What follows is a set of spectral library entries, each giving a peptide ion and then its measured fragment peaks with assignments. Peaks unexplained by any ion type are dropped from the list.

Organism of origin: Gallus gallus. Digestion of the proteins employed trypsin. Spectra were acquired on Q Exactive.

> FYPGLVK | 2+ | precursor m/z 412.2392
120.081 984 immonium F
130.086 56 y1-17
136.076 999 immonium Y
143.118 14 internal GL-28
147.113 131 y1
155.082 274 internal PG
171.113 19 internal GL
246.181 140 y2
257.174 100 y5^2
268.166 513 internal PGL
283.144 446 a2
311.140 18 b2
359.266 37 y3
367.234 139 internal PGLV
416.287 102 y4
513.340 455 y5
676.405 23 y6
Certainty: 99%

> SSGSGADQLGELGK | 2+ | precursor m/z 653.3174
101.072 627 immonium Q
102.054 422 immonium E
187.106 335 y2-17
204.133 827 y2
232.093 191 b3
503.283 999 y5
616.366 529 y6
727.401 278 y7-17
859.454 718 y8
930.488 313 y9
987.513 830 y10
1074.541 288 y11
1131.564 438 y12
Certainty: 99%